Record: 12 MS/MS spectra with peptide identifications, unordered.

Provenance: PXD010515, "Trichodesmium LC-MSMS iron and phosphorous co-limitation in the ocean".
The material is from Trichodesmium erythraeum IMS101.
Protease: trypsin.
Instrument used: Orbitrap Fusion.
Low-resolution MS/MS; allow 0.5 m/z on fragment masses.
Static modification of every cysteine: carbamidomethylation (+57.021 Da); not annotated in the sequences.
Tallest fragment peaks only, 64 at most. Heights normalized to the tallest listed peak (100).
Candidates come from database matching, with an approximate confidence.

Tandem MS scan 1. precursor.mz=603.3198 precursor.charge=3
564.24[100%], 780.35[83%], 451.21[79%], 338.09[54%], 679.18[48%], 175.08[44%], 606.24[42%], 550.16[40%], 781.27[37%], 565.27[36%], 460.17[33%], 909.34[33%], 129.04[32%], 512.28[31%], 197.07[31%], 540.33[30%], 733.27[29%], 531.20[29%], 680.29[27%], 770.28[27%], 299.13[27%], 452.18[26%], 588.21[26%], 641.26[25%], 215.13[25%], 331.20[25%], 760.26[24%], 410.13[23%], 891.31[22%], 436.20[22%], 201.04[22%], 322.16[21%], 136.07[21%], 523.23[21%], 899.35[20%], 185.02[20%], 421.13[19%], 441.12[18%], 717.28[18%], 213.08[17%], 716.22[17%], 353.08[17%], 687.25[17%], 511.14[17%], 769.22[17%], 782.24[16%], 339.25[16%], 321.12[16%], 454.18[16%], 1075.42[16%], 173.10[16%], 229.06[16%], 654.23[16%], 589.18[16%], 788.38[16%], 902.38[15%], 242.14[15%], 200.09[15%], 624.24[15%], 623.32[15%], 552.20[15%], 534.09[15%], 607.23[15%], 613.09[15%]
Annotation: [(136.07, "Imm-Y"), (175.08, "y1"), (242.14, "b2"), (299.13, "b3"), (321.12, "b6++ or y2-NH3"), (338.09, "y2"), (410.13, "b4-NH3"), (441.12, "b8-H2O++"), (451.21, "y3"), (452.18, "y3 isotope"), (512.28, "a5"), (523.23, "b5-NH3"), (540.33, "b5"), (564.24, "y4"), (624.24, "b6-NH3"), (641.26, "b6"), (679.18, "y5 or b12++"), (770.28, "b7"), (780.35, "y6"), (781.27, "y6 isotope"), (899.35, "b8"), (909.34, "y7")]
First choice: KLGQLTEEETDLLYR
Confidence: 99%
Theoretical neutral mass: 1806.9363 Da; Mass error: +0.7 ppm; Organism: Trichodesmium erythraeum; Residues the ladder does not order: K1-L2, Q4-L5, T10-D11

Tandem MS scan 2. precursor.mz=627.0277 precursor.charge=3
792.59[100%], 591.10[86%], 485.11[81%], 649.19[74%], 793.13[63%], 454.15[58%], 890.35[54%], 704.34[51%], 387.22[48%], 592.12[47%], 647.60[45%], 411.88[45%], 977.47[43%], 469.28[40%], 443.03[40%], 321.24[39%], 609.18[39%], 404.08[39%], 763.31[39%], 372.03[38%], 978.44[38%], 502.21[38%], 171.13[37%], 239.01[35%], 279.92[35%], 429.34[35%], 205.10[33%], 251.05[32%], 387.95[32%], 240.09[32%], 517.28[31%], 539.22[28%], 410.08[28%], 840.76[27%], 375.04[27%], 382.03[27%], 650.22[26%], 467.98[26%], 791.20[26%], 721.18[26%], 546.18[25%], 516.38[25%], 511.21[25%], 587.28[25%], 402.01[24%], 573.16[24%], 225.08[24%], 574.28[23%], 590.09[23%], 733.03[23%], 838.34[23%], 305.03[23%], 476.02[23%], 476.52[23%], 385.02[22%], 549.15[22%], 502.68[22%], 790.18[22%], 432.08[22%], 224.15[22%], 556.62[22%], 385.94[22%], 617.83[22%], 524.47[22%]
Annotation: [(171.13, "a2"), (387.22, "y3"), (502.21, "y4"), (546.18, "y9++"), (649.19, "y5"), (650.22, "y5 isotope"), (792.59, "y14++"), (840.76, "y15++"), (890.35, "y7 or y16++"), (977.47, "y8")]
First choice: VVPPPADILSQLFDVIR
Confidence: 99%
Theoretical neutral mass: 1878.0615 Da; Mass error: -0.1 ppm; Organism: Trichodesmium erythraeum; Residues the ladder does not order: P4-I8, S10-L12, V15-R17

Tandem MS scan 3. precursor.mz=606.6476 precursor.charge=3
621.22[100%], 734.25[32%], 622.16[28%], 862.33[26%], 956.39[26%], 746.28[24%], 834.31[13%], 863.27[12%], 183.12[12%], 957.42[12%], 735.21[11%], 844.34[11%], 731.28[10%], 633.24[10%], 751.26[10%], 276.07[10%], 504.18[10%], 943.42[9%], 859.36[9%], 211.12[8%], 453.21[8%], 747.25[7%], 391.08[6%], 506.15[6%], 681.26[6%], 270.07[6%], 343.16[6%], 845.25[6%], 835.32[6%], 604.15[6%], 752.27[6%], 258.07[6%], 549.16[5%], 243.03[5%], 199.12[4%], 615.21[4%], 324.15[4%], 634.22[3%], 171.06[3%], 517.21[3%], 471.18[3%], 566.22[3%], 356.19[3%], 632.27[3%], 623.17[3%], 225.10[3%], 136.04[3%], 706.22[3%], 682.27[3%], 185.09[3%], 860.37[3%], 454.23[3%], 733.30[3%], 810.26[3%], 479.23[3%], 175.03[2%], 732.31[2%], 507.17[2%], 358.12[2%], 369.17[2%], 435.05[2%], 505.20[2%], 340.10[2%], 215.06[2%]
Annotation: [(136.04, "Imm-Y"), (258.07, "y2-H2O"), (276.07, "y2"), (343.16, "b3"), (391.08, "y3"), (504.18, "y4"), (505.20, "y4 isotope"), (506.15, "b4"), (507.17, "b4 isotope"), (604.15, "b5-NH3"), (615.21, "y5-H2O"), (621.22, "b5"), (622.16, "b5 isotope"), (633.24, "y5"), (634.22, "y5 isotope"), (734.25, "b6"), (735.21, "b6 isotope"), (746.28, "y6"), (747.25, "y6 isotope"), (834.31, "a7"), (844.34, "b7-H2O"), (859.36, "y7"), (860.37, "y7 isotope"), (862.33, "b7"), (863.27, "b7 isotope"), (956.39, "y8"), (957.42, "y8 isotope")]
First choice: RGEYDLQPIIELDEK
Confidence: 99%
Theoretical neutral mass: 1816.9207 Da; Mass error: +0.2 ppm; Organism: Trichodesmium erythraeum; Residues the ladder does not order: R1-E3, E14-K15

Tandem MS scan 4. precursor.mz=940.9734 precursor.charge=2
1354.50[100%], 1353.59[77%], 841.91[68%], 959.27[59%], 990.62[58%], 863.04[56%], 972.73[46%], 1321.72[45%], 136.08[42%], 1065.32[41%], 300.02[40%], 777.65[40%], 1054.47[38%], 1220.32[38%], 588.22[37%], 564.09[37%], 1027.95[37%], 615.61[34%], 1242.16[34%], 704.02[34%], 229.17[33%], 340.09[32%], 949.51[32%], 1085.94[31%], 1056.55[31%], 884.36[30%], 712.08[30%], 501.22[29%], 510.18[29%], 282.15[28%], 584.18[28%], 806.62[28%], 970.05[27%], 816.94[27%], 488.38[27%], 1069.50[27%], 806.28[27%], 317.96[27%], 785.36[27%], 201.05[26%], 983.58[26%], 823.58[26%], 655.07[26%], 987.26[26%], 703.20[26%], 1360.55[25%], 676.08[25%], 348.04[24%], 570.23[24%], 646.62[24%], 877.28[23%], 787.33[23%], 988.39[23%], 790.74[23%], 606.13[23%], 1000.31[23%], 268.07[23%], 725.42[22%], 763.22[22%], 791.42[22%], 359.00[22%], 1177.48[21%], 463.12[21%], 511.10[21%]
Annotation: [(136.08, "Imm-Y"), (340.09, "b3-H2O"), (510.18, "b5-H2O"), (785.36, "y6"), (884.36, "y7"), (983.58, "y8"), (1054.47, "y9"), (1353.59, "y12")]
First choice: EDLGIPSDAVVYFTAQR
Confidence: 90%
Theoretical neutral mass: 1879.9316 Da; Mass error: +0.3 ppm; Organism: Trichodesmium erythraeum; Residues the ladder does not order: E1-I5, P6-D8, Y12-R17

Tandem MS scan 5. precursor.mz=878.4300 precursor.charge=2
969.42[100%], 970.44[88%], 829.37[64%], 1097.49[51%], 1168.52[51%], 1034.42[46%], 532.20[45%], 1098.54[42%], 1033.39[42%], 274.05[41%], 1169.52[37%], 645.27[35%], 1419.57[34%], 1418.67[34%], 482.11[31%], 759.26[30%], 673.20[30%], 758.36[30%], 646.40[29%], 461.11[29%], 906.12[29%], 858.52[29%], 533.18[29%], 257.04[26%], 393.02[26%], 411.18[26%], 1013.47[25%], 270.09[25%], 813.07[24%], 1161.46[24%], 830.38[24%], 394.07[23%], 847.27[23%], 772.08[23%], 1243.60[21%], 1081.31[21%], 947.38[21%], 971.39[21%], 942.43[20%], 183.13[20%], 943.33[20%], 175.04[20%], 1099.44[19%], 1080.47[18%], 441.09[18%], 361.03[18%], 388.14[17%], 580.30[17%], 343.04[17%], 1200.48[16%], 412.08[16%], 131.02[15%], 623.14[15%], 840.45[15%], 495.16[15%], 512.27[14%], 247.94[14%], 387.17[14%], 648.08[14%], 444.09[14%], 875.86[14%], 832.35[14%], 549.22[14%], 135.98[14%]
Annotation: [(135.98, "Imm-Y"), (175.04, "y1"), (257.04, "b2-NH3"), (274.05, "b2"), (343.04, "b3-H2O"), (361.03, "b3"), (444.09, "y4-NH3"), (461.11, "y4"), (532.20, "y5"), (645.27, "y6"), (758.36, "y7"), (829.37, "y8"), (830.38, "y8 isotope"), (1033.39, "y10"), (1161.46, "y11")]
First choice: ICSYAQGM[+15.9949]ALLAQASR
Confidence: 99%
Theoretical neutral mass: 1754.8444 Da; Mass error: +0.6 ppm; Organism: Trichodesmium erythraeum; Residues the ladder does not order: I1-C2, Y4-A5, G7-M8, Q13-S15

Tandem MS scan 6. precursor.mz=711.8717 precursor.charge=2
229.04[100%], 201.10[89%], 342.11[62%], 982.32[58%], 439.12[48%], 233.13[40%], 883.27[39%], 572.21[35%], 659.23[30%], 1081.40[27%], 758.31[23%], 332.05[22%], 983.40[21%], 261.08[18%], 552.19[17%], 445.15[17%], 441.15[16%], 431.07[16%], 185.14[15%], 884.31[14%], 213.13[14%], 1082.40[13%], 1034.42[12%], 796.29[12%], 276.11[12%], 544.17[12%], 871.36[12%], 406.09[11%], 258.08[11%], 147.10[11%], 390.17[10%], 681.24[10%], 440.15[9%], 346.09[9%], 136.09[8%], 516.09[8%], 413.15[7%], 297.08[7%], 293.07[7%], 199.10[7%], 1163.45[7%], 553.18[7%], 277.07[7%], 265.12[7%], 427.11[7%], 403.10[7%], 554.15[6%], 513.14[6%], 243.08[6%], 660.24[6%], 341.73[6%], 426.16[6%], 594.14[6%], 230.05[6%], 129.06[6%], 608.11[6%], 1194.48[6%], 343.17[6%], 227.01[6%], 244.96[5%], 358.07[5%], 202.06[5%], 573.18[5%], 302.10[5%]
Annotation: [(129.06, "y1-H2O"), (136.09, "Imm-Y"), (147.10, "y1"), (201.10, "a2"), (229.04, "b2"), (258.08, "y2-H2O"), (276.11, "y2"), (342.11, "b3"), (413.15, "a4"), (439.12, "y3"), (440.15, "y3 isotope"), (441.15, "b4"), (552.19, "y4"), (553.18, "y4 isotope"), (681.24, "y5"), (796.29, "y6"), (871.36, "b8"), (883.27, "y7"), (884.31, "y7 isotope"), (982.32, "y8"), (983.40, "y8 isotope"), (1081.40, "y9"), (1082.40, "y9 isotope"), (1194.48, "y10")]
First choice: DILVVSDEIYEK
Confidence: 99%
Theoretical neutral mass: 1421.7290 Da; Mass error: -0.1 ppm; Organism: Trichodesmium erythraeum; Residues the ladder does not order: D1-I2

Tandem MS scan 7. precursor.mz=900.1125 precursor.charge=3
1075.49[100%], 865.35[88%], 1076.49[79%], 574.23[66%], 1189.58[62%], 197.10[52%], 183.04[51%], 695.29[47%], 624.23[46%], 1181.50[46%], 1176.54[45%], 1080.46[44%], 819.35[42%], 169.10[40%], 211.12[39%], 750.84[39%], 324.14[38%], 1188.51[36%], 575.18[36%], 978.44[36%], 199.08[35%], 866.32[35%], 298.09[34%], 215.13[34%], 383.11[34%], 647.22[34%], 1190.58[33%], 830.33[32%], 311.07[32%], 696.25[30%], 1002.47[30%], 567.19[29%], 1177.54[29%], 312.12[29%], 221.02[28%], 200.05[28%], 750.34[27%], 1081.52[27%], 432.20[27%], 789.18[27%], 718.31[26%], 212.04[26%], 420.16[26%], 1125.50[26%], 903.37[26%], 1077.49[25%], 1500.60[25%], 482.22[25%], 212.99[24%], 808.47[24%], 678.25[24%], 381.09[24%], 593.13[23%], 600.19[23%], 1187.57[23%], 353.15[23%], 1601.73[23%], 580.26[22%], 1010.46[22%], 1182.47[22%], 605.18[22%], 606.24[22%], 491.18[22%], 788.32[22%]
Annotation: [(221.02, "b2"), (420.16, "y4"), (491.18, "b5"), (567.19, "y5"), (605.18, "b6-NH3"), (624.23, "y6"), (695.29, "y7"), (718.31, "b7-NH3"), (808.47, "y8"), (865.35, "y9"), (866.32, "y9 isotope"), (978.44, "y10"), (1002.47, "b20++"), (1075.49, "y11"), (1076.49, "y11 isotope"), (1176.54, "y12"), (1177.54, "y12 isotope")]
First choice: GYAQAMICGGTESPVTPLGLAGFSSVK
Confidence: 90%
Theoretical neutral mass: 2697.3142 Da; Mass error: +0.5 ppm; Organism: Trichodesmium erythraeum; Residues the ladder does not order: G1-Y2, A3-A5, M6-V15, S24-K27

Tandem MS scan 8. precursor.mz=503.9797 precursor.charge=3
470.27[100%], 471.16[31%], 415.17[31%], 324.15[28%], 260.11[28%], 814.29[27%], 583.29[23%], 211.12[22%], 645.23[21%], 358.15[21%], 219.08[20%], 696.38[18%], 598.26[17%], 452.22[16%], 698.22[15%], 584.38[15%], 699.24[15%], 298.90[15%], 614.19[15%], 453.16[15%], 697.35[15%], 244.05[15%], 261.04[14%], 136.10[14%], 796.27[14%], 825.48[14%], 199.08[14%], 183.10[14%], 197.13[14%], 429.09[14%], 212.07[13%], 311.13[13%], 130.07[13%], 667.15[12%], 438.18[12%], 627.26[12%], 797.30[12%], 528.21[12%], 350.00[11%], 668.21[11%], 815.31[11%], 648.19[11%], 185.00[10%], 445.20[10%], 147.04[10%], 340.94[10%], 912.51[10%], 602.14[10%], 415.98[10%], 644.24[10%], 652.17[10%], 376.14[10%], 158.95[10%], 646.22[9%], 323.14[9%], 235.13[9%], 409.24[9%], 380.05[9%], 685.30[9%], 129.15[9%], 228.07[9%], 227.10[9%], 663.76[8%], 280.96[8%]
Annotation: [(147.04, "y1"), (235.13, "b4++"), (260.11, "y2"), (452.22, "b4-NH3 or y4-H2O"), (470.27, "y4"), (471.16, "y4 isotope"), (583.29, "y5"), (598.26, "b5"), (685.30, "b6"), (696.38, "y6"), (814.29, "b7"), (815.31, "b7 isotope"), (825.48, "y7"), (912.51, "y8")]
First choice: KIINESEILPIIK
Confidence: 99%
Theoretical neutral mass: 1508.9178 Da; Mass error: -0.3 ppm; Organism: Trichodesmium erythraeum; Residues the ladder does not order: K1-N4, P10-I11

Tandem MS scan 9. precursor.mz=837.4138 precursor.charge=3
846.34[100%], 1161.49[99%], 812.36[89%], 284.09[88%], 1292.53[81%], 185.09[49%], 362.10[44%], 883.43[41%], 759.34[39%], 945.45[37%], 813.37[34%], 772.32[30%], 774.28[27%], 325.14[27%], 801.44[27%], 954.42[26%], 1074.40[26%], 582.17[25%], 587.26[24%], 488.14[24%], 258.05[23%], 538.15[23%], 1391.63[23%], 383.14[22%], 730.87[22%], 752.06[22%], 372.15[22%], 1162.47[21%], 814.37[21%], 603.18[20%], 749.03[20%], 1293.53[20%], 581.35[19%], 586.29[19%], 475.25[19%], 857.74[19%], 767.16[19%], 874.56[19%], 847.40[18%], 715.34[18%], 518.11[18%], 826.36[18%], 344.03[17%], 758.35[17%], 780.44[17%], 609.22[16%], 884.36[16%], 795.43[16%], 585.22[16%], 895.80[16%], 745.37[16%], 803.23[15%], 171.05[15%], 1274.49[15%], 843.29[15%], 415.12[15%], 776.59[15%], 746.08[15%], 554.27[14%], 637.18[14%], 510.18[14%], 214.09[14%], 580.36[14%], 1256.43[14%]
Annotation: [(258.05, "y2-NH3"), (362.10, "a3"), (372.15, "b3-H2O"), (488.14, "y4"), (518.11, "b4"), (587.26, "y5"), (637.18, "b11++"), (715.34, "y6"), (812.36, "y7"), (813.37, "y7 isotope"), (883.43, "y8"), (884.36, "y8 isotope"), (954.42, "y9"), (1256.43, "b11-NH3"), (1391.63, "y14-H2O")]
First choice: EM[+15.9949]LQTM[+15.9949]YTADGIGLAAPQVNVQK
Confidence: 90%
Theoretical neutral mass: 2509.2193 Da; Mass error: +0.1 ppm; Organism: Trichodesmium erythraeum; Residues the ladder does not order: E1-Q4, T5-G11, I12-L14, N20-K23

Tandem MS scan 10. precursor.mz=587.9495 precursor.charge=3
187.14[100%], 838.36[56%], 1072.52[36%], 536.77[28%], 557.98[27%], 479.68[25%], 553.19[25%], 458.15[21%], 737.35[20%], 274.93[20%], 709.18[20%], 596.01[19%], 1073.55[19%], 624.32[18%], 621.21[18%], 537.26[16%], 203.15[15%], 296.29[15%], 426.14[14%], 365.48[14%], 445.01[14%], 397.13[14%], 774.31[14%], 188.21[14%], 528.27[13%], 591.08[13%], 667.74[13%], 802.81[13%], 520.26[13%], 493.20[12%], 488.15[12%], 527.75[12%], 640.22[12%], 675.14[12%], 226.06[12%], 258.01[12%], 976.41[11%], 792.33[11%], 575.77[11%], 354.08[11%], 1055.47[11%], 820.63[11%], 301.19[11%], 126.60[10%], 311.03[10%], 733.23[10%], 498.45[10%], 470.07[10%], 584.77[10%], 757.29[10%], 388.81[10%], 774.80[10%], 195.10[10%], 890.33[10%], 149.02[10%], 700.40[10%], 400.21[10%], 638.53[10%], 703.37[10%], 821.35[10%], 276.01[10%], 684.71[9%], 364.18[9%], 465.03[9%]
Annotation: [(187.14, "a2"), (301.19, "a3"), (488.15, "y8++"), (536.77, "y9++"), (553.19, "y4"), (624.32, "y5"), (737.35, "y6"), (774.31, "y13++"), (838.36, "y7"), (1072.52, "y9"), (1073.55, "y9 isotope")]
First choice: TLNCSNPHTLAYQSR
Confidence: 99%
Theoretical neutral mass: 1760.8264 Da; Mass error: +0.1 ppm; Organism: Trichodesmium erythraeum; Residues the ladder does not order: T1-L2, N3-N6, Y12-R15

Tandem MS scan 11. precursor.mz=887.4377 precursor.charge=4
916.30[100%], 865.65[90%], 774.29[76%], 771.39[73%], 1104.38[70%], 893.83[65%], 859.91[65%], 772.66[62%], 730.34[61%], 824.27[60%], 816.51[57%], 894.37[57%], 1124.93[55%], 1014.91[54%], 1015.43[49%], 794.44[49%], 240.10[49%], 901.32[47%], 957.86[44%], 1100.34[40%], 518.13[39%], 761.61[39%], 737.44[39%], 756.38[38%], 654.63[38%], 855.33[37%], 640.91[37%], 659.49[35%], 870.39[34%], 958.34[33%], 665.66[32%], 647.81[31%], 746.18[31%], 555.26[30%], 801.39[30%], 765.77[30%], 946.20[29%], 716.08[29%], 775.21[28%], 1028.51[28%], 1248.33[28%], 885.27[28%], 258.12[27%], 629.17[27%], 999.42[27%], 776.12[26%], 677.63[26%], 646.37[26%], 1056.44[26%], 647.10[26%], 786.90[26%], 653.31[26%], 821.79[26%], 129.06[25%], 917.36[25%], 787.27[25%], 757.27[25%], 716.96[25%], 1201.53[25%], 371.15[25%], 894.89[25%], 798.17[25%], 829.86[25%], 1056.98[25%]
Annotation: [(129.06, "y1-H2O"), (240.10, "b2-H2O"), (258.12, "b2"), (371.15, "b3"), (518.13, "y4"), (629.17, "y5-NH3"), (646.37, "y5"), (774.29, "y6"), (775.21, "y6 isotope"), (829.86, "b14++"), (885.27, "b15-H2O++ or b15-NH3++"), (893.83, "b15++"), (957.86, "b16++"), (1014.91, "b17++"), (1015.43, "y8"), (1056.44, "b18-NH3++ or b18-H2O++")]
First choice: EKLENTQSQRDEISQQLTSTQSQLQQNQEK
Confidence: 90%
Theoretical neutral mass: 3545.7194 Da; Mass error: +0.7 ppm; Organism: Trichodesmium erythraeum; Residues the ladder does not order: E1-K2, E4-S14, T18-S22, Q23-L24, N27-K30

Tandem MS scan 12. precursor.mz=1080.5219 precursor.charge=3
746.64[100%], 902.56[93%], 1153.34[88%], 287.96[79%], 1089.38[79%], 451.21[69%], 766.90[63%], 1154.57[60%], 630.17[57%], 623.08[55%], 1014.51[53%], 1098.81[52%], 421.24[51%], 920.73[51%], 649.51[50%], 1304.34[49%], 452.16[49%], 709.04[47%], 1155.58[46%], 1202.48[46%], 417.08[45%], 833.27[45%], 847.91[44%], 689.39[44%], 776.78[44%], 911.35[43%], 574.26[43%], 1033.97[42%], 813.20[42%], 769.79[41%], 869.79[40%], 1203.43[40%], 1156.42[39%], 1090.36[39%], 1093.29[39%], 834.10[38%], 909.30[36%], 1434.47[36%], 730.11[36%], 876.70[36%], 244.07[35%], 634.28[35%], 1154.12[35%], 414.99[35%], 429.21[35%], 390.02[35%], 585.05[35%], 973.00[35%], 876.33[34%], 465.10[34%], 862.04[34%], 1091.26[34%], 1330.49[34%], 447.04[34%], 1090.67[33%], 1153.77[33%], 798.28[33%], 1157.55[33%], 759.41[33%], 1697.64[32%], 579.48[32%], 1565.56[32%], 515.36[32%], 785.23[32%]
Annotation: [(287.96, "b3"), (417.08, "b4"), (630.17, "b6"), (634.28, "y5"), (1093.29, "b11"), (1153.34, "y20++ or y10")]
First choice: DGDEVNGFTASWVM[+15.9949]QASFKPPLIVNCVNK
Confidence: 90%
Theoretical neutral mass: 3238.5427 Da; Mass error: +0.4 ppm; Organism: Trichodesmium erythraeum; Residues the ladder does not order: D1-D3, V5-N6, G7-S11, W12-V24, N25-K29